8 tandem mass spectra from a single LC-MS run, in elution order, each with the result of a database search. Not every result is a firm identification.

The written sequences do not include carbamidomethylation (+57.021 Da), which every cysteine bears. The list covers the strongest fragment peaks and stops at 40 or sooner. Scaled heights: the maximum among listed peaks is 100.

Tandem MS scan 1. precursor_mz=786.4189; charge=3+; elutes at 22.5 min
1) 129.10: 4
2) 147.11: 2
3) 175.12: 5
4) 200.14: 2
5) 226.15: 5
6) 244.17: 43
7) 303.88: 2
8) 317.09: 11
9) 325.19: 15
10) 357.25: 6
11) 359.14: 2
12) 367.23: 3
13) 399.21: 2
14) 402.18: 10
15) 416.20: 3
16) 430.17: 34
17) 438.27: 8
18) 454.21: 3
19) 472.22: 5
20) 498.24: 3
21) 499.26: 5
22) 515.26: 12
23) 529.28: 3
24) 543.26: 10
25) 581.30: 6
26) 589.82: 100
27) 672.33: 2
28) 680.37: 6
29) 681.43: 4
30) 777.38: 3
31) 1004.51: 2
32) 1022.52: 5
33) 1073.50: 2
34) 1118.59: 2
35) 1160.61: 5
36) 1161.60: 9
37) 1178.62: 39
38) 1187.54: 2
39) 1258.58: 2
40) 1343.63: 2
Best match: unknown

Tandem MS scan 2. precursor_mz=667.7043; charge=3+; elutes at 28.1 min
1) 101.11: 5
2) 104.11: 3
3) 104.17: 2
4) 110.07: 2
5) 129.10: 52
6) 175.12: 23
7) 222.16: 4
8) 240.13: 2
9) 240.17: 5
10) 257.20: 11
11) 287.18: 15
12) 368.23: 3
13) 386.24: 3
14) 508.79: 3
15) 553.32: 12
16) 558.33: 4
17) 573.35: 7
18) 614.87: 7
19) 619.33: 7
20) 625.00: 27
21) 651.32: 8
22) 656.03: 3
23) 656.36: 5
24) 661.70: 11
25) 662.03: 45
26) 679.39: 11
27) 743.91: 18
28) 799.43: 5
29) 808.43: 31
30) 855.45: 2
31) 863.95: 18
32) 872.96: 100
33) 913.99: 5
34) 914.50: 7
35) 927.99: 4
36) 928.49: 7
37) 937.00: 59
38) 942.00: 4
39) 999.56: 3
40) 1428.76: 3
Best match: unidentified

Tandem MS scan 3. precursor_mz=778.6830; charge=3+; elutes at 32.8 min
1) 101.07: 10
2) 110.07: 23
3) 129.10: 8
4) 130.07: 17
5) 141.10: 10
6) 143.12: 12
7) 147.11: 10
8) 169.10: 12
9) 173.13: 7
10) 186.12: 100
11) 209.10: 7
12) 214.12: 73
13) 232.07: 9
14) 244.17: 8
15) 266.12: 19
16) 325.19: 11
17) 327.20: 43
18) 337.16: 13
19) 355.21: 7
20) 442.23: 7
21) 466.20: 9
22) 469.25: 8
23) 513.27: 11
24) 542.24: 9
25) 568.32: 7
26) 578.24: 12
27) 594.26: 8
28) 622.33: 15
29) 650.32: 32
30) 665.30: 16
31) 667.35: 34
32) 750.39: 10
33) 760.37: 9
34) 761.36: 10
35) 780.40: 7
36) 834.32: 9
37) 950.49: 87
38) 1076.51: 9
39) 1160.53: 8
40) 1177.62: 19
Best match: no reliable match

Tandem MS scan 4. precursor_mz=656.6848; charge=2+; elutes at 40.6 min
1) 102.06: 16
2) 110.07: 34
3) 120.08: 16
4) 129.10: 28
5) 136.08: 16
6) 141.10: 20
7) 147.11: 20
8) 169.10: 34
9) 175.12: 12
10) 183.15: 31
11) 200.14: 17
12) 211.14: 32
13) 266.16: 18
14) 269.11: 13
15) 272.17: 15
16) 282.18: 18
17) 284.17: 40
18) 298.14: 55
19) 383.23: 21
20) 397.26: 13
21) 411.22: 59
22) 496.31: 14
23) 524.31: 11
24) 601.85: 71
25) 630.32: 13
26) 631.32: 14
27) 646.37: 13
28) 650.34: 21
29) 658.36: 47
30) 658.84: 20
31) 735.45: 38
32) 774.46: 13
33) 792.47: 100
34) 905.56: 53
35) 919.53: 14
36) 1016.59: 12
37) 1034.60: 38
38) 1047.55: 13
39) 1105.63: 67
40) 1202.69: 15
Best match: none found

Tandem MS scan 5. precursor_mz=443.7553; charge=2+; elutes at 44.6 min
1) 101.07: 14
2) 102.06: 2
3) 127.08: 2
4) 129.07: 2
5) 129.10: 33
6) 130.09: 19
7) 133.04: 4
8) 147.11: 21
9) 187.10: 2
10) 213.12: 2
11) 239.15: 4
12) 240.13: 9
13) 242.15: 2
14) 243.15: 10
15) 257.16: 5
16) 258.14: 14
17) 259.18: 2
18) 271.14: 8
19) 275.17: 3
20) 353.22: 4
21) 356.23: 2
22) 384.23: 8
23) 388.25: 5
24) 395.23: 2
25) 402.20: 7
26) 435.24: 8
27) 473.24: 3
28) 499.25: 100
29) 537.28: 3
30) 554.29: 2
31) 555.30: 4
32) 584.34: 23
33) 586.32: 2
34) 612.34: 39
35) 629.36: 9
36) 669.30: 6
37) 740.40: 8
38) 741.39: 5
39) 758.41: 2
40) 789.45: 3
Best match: RVQDLQK, very low, 35%
Peak labels: 101.07 [immonium Q], 129.10 [y(1)-H2O+], 130.09 [y(1)-NH3+], 147.11 [y(1)+], 239.15 [b(2)-NH3+], 242.15 [LQ internal], 257.16 [y(2)-H2O+], 258.14 [y(2)-NH3+], 275.17 [y(2)+], 356.23 [a(3)+], 384.23 [b(3)+], 388.25 [y(3)+], 435.24 [precursor-NH3++], 499.25 [b(4)+], 584.34 [a(5)+], 612.34 [b(5)+], 740.40 [b(6)+]

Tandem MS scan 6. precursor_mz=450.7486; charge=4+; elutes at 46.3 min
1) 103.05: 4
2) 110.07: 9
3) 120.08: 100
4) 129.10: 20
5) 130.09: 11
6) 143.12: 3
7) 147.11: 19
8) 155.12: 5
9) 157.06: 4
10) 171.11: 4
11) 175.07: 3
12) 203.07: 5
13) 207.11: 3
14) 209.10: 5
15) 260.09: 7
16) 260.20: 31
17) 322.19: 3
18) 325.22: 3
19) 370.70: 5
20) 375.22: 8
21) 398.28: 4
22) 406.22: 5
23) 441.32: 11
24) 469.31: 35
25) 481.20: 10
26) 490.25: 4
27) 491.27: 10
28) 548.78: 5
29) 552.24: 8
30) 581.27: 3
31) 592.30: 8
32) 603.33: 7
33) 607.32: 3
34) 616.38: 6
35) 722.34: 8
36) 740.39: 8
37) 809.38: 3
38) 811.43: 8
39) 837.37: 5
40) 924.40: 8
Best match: unknown

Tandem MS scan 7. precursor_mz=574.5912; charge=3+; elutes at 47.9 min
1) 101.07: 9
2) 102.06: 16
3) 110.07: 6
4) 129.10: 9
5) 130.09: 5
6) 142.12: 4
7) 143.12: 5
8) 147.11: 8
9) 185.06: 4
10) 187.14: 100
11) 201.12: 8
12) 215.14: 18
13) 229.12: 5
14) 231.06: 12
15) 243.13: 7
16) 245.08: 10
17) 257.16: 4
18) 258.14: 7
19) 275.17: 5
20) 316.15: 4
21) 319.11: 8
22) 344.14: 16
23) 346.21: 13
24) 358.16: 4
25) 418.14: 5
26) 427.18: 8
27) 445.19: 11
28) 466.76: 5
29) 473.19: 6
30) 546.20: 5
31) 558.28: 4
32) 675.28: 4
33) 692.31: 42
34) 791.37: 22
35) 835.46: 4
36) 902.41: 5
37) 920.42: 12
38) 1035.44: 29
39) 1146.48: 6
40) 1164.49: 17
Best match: unknown

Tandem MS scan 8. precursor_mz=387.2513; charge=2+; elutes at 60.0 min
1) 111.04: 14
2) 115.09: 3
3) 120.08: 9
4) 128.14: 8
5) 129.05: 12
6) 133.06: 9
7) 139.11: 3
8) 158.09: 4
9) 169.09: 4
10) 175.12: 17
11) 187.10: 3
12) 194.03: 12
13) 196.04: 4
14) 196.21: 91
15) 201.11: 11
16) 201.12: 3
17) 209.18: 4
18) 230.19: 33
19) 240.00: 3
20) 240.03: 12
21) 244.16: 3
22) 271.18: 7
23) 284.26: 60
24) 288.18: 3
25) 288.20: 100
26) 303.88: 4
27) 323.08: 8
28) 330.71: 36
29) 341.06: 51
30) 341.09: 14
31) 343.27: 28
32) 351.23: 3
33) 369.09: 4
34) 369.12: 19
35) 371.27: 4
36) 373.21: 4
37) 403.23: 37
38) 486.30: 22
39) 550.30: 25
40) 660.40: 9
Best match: unidentified

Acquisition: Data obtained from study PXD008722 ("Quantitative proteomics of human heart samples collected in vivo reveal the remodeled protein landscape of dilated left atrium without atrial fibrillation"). Species: Homo sapiens. The sample: material: right atrium biopsy; clinical group: mitral valve regurgitation; fraction: 1. The proteins underwent trypsin digestion. MS/MS on Q Exactive, fragmentation by HCD.